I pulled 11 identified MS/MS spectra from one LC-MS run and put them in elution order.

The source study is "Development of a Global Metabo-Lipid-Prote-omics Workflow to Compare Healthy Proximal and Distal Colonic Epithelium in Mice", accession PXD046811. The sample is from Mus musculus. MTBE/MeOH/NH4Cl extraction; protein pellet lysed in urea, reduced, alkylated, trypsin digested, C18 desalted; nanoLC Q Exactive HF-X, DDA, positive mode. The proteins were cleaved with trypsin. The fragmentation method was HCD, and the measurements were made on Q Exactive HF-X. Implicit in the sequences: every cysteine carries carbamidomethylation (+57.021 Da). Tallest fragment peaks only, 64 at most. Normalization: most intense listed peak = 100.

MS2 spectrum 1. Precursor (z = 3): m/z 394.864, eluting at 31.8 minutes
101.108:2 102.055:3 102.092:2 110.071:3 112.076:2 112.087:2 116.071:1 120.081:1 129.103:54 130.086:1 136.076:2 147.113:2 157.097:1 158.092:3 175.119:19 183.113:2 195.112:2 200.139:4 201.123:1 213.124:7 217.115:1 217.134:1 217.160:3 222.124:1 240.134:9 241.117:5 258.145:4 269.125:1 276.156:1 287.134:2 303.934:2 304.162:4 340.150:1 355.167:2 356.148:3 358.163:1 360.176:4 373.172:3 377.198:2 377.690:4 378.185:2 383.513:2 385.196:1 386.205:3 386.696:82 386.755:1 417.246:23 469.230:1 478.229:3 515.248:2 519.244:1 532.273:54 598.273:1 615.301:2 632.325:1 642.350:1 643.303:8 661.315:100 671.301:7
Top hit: NIGEHINEEK
Posterior probability: 0.90
Runners-up: nothing close
Assigned peaks:
ion	m/z
immonium K	101.108
immonium E	102.055
immonium H	110.071
y1-H2O	129.103
y1-NH3	130.086
y1	147.113
a2	200.139
y2-H2O	258.145
y2	276.156
y6++	385.196
y8++	478.229
y4	519.244
y5-NH3	615.301
y5	632.325

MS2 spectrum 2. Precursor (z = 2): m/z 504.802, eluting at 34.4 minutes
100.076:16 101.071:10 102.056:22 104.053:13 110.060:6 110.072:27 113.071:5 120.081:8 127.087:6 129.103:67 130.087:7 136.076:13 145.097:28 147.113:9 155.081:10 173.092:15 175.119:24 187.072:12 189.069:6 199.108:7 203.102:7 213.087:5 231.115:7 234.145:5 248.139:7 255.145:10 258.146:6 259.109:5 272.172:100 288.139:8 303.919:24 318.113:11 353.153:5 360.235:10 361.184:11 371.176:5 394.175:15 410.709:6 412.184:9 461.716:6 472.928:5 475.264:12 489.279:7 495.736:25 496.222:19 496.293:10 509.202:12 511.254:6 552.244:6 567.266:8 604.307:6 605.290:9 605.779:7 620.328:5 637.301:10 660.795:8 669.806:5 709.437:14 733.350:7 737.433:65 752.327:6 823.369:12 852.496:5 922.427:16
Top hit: RLIQPEPR
Posterior probability: 0.85
Runners-up: none of these (0.15)
Assigned peaks:
ion	m/z
immonium Q	101.071
immonium E	102.056
y1	175.119
y2-NH3	255.145
y2	272.172
prec-NH3++	496.293
a6	709.437
b6	737.433
y7	852.496

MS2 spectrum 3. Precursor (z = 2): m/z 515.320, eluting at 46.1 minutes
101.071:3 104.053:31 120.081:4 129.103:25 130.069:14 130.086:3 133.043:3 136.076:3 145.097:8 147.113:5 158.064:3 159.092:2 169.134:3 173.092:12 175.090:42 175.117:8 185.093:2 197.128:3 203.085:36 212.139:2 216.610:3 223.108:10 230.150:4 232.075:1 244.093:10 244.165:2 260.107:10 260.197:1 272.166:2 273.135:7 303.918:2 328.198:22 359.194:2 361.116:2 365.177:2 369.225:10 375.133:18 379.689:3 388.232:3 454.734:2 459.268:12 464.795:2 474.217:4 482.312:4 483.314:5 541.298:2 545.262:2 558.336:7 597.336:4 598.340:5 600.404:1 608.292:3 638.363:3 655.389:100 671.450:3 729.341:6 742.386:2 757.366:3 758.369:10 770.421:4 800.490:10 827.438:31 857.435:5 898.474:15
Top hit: TKEAVQLLK
Posterior probability: 0.90
Runners-up: nothing close
Assigned peaks:
ion	m/z
immonium Q	101.071
y1-H2O	129.103
y1-NH3	130.086
y1	147.113
b2-H2O	212.139
b2	230.150
y2	260.197
b3	359.194
y8++	464.795
y5	600.404
y6	671.450
y7	800.490
Likely also present: TAVCDIPPR (2+), giving b2 173.092, y1 175.117, y3 369.225, y4 482.312, y5 597.336, y6 757.366

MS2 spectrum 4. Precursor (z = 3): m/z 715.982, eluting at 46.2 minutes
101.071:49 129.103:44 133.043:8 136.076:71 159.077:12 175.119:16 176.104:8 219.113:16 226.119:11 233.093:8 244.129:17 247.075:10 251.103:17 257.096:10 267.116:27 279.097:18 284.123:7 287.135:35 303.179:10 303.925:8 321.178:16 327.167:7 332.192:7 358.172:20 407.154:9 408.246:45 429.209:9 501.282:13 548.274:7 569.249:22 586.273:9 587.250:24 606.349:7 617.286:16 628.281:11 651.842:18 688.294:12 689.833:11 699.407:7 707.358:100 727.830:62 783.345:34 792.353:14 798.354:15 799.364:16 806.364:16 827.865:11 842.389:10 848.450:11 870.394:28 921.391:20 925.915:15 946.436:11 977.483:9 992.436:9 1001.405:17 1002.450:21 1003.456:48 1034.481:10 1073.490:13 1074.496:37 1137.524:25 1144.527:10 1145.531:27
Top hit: YDQGVEPADHLDGSTEEQR
Posterior probability: 0.99
Runners-up: nothing close
Assigned peaks:
ion	m/z
immonium Q	101.071
immonium Y	136.076
y1	175.119
a2	251.103
b2	279.097
internal-PAD	284.123
y2	303.179
b3	407.154
y10++	586.273
y13++	727.830
y14-H2O++	783.345
y14++	792.353
y7	806.364
y16++	870.394
y8	921.391
y17-NH3++	925.915
y9	1034.481
Likely also present: TGQAAGFSYTDANK (2+), giving b2 159.077, b3 287.135, y3 332.192, b4 358.172, b5 429.209, y9 1002.450, y10 1073.490, y11 1144.527

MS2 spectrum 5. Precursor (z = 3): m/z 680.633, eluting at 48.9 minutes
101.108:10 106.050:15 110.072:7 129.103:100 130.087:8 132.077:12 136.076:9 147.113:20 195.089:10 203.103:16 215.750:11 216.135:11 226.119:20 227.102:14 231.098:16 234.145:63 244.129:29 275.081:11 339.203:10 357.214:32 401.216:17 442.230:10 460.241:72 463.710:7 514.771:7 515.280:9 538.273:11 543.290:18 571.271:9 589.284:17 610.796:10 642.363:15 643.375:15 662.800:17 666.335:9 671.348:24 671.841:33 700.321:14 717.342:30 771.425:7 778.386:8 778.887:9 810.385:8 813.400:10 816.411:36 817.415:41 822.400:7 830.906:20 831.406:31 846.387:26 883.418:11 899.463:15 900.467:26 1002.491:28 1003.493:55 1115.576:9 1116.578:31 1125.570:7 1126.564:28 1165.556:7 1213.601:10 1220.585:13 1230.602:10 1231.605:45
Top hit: NCEQCKPFYFQHPER
Posterior probability: 0.90
Runners-up: nothing close
Assigned peaks:
ion	m/z
immonium K	101.108
immonium H	110.072
immonium Y	136.076
b2	275.081
y3	401.216
y4	538.273
y9++	610.796
y5	666.335
y6	813.400
y9	1220.585
Likely also present: KDIWVQEPESK (2+), giving y1 147.113, y2 234.145, b2 244.129, b3 357.214, y4 460.241, b4 543.290, y5 589.284, b5 642.363, y6 717.342, y7 816.411, b7 899.463, y8 1002.491, y9 1115.576, y10 1230.602

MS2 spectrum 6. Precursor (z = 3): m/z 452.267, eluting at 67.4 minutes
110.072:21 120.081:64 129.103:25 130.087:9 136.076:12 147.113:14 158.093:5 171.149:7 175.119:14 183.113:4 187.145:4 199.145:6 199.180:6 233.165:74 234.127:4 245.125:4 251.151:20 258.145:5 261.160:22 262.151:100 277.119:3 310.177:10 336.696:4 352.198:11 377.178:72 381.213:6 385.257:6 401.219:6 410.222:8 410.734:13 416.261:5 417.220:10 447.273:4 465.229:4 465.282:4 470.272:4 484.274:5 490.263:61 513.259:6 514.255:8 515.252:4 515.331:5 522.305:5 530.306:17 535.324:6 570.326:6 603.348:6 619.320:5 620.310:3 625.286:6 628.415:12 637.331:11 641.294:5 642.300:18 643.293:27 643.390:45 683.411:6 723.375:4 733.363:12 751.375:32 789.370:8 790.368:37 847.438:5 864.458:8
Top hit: GGDKVLLHFIQK
Posterior probability: 0.90
Runners-up: nothing close
Assigned peaks:
ion	m/z
immonium H	110.072
immonium F	120.081
y1-H2O	129.103
y1-NH3	130.087
y1	147.113
y2-NH3	258.145
y5++	336.696
b8++	410.734
b9++	484.274
y4	535.324
b6	570.326
b7	683.411

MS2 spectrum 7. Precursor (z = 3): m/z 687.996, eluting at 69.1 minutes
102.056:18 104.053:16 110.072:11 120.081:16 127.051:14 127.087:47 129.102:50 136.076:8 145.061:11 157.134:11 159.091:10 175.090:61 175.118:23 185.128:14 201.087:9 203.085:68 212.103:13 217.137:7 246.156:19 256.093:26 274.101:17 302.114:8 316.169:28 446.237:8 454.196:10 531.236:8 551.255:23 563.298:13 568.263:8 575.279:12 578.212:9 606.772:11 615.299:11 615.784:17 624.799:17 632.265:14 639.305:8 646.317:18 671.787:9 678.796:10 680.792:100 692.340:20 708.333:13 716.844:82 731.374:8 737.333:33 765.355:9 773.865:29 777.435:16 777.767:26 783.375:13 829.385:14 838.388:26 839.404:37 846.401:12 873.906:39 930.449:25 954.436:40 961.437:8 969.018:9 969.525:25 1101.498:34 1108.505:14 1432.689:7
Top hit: AMLAENPNLFDDRENKGQ
Posterior probability: 0.99
Runners-up: nothing close
Assigned peaks:
ion	m/z
immonium E	102.056
immonium M	104.053
immonium F	120.081
a2	175.090
b2	203.085
b3	316.169
y4	446.237
y5	575.279
y12-NH3++	708.333
y12++	716.844
y6	731.374
y13-NH3++	765.355
y13++	773.865
y7-NH3	829.385
y14++	838.388
y7	846.401
y15++	873.906
y16++	930.449
y8	961.437
y9	1108.505
y12	1432.689

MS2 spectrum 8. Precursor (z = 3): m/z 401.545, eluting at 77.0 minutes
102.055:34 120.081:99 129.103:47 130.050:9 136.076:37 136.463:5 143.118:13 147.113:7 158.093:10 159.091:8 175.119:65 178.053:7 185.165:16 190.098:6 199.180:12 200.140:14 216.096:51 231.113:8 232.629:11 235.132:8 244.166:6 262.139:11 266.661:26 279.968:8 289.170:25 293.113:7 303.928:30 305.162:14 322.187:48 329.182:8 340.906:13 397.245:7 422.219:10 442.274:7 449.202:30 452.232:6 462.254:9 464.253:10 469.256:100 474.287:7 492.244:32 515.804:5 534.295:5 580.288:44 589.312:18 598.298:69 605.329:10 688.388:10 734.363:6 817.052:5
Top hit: AKEYLEFFR
Posterior probability: 0.99
Runners-up: nothing close
Assigned peaks:
ion	m/z
immonium E	102.055
immonium F	120.081
immonium Y	136.076
y1-NH3	158.093
y1	175.119
b2	200.140
y3++	235.132
internal-EY	293.113
y2-NH3	305.162
y2	322.187
b3	329.182
y3-NH3	452.232
a4	464.253
y3	469.256
b4	492.244
internal-KEYL	534.295
y4-H2O	580.288
y4	598.298
b5	605.329

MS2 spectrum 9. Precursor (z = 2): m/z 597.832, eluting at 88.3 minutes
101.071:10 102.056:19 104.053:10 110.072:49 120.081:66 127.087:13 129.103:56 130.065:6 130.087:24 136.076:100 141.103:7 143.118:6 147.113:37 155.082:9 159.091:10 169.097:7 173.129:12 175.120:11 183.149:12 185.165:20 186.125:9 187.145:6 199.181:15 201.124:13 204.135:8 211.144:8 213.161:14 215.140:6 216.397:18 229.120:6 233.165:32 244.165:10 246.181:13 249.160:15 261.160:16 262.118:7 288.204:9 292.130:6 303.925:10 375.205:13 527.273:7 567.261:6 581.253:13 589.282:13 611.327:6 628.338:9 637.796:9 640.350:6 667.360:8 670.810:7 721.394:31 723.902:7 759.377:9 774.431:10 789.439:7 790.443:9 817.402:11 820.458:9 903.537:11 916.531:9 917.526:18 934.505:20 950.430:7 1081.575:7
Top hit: IFNVGMSVLSK
Posterior probability: 0.99
Runners-up: nothing close
Assigned peaks:
ion	m/z
immonium M	104.053
immonium F	120.081
y1-H2O	129.103
y1-NH3	130.087
y1	147.113
a2	233.165
b2	261.160
b3	375.205
y7	721.394
y8	820.458
y9	934.505
y10	1081.575

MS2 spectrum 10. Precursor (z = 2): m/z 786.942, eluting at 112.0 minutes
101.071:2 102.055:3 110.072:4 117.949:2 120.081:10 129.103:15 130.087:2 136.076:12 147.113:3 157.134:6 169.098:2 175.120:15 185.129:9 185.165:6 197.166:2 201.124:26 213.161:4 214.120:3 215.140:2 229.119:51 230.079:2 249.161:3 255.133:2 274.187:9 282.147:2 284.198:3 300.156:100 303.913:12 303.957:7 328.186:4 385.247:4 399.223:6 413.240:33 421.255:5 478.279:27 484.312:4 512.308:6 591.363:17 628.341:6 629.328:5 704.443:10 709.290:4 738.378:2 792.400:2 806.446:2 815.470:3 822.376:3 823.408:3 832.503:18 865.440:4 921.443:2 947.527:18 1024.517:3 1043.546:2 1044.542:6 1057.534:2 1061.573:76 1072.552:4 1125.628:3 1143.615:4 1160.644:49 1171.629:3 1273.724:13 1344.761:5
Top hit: DLALVNDQLLGFVR
Posterior probability: 0.99
Runners-up: nothing close
Assigned peaks:
ion	m/z
immonium Q	101.071
immonium F	120.081
internal-LA-CO	157.134
y1	175.120
internal-LA	185.129
internal-LV-CO	185.165
a2	201.124
internal-LV	213.161
internal-VN	214.120
b2	229.119
internal-ND	230.079
y2	274.187
b3-H2O	282.147
internal-ALV	284.198
b3	300.156
a4	385.247
b4	413.240
y3	421.255
y4	478.279
a5	484.312
b5	512.308
y5	591.363
y6	704.443
y7-NH3	815.470
y7	832.503
y8	947.527
y9-NH3	1044.542
y9	1061.573
y10-NH3	1143.615
y10	1160.644
y11	1273.724
y12	1344.761

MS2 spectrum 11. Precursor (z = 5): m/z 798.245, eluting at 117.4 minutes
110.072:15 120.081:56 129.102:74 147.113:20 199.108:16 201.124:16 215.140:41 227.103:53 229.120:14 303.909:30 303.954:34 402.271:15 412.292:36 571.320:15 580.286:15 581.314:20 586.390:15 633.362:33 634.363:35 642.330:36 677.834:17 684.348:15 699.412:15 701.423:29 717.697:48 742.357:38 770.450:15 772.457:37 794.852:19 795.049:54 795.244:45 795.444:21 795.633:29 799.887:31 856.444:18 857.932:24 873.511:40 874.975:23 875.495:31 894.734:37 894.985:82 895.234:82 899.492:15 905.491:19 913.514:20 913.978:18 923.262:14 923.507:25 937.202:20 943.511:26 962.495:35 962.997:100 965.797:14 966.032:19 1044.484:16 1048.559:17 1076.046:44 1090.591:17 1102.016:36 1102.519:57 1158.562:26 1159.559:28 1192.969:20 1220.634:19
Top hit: KAVLPAVCFNRPFLIVIYHTSAQSILFMAKVNNPK
Posterior probability: 0.90
Runners-up: nothing close
Assigned peaks:
ion	m/z
immonium H	110.072
immonium F	120.081
y1-H2O	129.102
y1	147.113
b4	412.292
y5	571.320
y6	699.412
y7	770.450
y16++	874.975
y17++	943.511
y9	1048.559